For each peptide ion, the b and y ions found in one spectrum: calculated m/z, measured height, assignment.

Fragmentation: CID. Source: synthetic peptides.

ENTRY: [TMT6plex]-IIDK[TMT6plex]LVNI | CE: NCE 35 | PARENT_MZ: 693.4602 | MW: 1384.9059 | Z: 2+
1140.776 (2) = b6, 1043.666 (12) = y7, 1041.707 (2) = b5, 930.582 (7) = y6
815.555 (25) = y5, 627.913 (59) = b7++, 571.365 (100) = b3, 522.337 (15) = y7++
521.357 (20) = b5++, 465.795 (1) = y6++, 464.815 (12) = b4++, 456.338 (4) = b2
343.254 (9) = b1

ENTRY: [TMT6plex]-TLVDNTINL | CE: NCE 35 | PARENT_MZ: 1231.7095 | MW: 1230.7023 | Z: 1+
1100.615 (61) = b8, 986.572 (69) = b7, 901.499 (1) = y8, 873.488 (59) = b6
772.440 (28) = b5, 658.397 (100) = b4, 543.370 (22) = b3, 444.302 (13) = b2

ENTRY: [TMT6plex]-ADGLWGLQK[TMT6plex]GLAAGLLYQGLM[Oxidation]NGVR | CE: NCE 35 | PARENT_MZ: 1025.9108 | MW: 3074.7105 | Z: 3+
1478.778 (20) = y14, 1451.307 (20) = b24++, 1427.841 (20) = b9, 1407.741 (20) = y13
1336.704 (30) = y12, 1330.749 (100) = y23++, 1316.240 (10) = b21++, 1245.696 (20) = y21++
1242.723 (20) = b20++, 1186.181 (20) = b19++, 1166.599 (20) = y10, 1157.670 (60) = b18++
1152.657 (10) = y20++, 1093.641 (30) = b17++, 1053.515 (20) = y9, 1012.109 (30) = b16++
955.567 (80) = b15++, 942.525 (10) = b7, 899.025 (30) = b14++, 890.451 (10) = y8
870.514 (40) = b13++, 834.995 (60) = b12++, 829.441 (10) = b6, 799.477 (50) = b11++
772.419 (10) = b5, 762.393 (20) = y7, 742.935 (30) = b10++, 714.424 (20) = b9++
586.340 (10) = b4, 416.234 (40) = b2